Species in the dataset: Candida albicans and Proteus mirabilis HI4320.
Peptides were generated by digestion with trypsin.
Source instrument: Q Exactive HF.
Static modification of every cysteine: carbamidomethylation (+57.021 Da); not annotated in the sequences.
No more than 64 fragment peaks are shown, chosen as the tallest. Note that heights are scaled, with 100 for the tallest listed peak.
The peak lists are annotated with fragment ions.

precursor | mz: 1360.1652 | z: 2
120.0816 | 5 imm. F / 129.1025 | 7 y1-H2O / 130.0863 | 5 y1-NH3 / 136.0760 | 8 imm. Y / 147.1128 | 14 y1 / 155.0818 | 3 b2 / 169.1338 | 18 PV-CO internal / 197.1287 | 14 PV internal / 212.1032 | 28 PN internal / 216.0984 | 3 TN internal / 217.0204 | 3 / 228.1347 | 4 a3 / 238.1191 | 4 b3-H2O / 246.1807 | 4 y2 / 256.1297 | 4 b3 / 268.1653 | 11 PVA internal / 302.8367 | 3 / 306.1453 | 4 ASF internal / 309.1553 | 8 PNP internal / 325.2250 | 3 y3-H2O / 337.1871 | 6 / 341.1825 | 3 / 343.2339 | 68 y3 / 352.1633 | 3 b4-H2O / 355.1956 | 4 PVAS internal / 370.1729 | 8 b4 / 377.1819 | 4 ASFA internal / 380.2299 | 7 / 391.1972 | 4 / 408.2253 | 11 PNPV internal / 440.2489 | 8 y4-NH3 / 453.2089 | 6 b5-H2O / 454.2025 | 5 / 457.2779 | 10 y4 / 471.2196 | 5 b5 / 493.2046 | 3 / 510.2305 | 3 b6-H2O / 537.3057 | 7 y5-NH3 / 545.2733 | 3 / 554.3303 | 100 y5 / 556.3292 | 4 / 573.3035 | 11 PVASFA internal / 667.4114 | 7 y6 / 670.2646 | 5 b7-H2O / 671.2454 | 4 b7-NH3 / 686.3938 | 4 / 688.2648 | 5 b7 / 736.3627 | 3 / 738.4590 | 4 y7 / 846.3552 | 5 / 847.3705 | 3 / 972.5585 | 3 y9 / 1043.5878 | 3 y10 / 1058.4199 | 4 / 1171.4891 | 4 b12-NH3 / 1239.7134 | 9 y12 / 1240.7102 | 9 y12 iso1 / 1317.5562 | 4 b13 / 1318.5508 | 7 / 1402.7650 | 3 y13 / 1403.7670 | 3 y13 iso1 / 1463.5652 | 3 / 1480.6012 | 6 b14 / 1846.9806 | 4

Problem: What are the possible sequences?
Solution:
* PGTNTGCWGGSIEYPVASFAIPNPVK (0.99)